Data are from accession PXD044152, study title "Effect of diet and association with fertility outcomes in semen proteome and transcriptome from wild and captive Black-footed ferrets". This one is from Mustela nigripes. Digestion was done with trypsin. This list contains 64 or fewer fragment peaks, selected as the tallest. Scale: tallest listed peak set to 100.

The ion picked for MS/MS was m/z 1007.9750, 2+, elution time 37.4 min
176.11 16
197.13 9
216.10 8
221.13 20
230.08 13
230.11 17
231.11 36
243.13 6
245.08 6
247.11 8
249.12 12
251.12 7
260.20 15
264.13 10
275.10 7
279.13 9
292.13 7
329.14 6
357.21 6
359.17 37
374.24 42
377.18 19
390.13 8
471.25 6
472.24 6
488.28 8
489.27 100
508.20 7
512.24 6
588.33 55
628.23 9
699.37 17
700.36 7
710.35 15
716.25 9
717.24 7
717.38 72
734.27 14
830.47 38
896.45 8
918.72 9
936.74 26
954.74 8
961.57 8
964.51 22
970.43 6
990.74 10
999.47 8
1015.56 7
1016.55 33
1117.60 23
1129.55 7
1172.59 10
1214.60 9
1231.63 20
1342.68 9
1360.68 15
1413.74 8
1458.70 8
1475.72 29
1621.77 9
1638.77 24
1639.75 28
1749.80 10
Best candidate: FTQYDENTWIEVN[+0.9840]NLK (prob. 0.95)
Mods: deamidation on N13
Elemental formula: C91H131N21O31
Theoretical neutral mass: 2013.9320 Da
Precursor error: +1.7 ppm
Share of listed intensity explained: 71%
Cleavages seen: 13 of 15
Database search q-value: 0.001
Residues whose order the peaks leave open: F1-T2, L15-K16
Ion assignments:
489.27: y4+
717.38: y6+
588.33: y5+
374.24: y3+
830.47: y7+
359.17: b3-H2O+
231.11: b2-H2O+
1016.55: y8+
1475.72: y12+
1638.77: y13+
1117.60: y9+
1231.63: y10+
221.13: a2+
377.18: b3+
230.11: int(TQ)
699.37: y6-H2O+
1360.68: y11+
260.20: y2+
230.08: int(N[+0.9840]N)
249.12: b2+
264.13: int(QY-CO)
1749.80: y14-NH3+
1342.68: y11-H2O+
1214.60: y10-NH3+
216.10: int(NT)
999.47: p-NH3++
1458.70: y12-NH3+
292.13: int(QY)
700.36: y6-NH3+
508.20: int(TQYD)
472.24: y4-NH3+
243.13: int(IE)
245.08: int(DE)
357.21: y3-NH3+